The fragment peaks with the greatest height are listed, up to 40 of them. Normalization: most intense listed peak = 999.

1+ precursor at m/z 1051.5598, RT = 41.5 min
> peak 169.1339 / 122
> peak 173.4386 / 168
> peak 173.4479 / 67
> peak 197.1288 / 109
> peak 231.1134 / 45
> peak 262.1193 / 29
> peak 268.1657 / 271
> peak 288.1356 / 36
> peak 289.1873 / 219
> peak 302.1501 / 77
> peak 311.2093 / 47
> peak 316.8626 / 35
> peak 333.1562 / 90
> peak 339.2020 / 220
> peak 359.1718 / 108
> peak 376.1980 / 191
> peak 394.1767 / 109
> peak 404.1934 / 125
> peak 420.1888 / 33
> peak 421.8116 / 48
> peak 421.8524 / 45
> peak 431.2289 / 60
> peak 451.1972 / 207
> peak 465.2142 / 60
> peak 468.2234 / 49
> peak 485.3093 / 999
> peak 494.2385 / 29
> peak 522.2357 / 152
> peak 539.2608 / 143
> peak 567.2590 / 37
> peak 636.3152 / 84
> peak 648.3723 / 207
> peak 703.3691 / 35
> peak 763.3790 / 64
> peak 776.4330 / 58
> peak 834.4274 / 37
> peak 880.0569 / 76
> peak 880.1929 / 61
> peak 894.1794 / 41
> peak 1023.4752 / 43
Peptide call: AGFGAYPVAAK [confident, 99%]
Chemical formula: C50H74N12O13 | Precursor error: +2.6 ppm | Intensity explained: 59% | Bond coverage: 5 of 10 | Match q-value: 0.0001 | Protein match: Membrane-bound acylglycerophosphatidylinositol O-acyltransferase MBOAT7 (MBOAT7, Q96N66) | Location: 259-269 | Taxon: Homo sapiens | Order taken from the database: A1-F3, P7-V8, A9-K11
Identified fragments: 289.1873 (y(3)), 485.3093 (y(5)), 648.3723 (y(6)), 776.4330 (y(8)), 333.1562 (b(4)), 404.1934 (b(5)), 567.2590 (b(6)), 763.3790 (b(8)), 376.1980 (a(5)), 539.2608 (a(6)), 262.1193 (internal GFG), 268.1657 (internal PVA), 339.2020 (internal PVAA), 431.2289 (internal AYPV)

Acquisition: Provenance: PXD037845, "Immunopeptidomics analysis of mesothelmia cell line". Sample organism: Homo sapiens. Note that the peptides were measured with no protease digestion. Spectrometer: Orbitrap Fusion.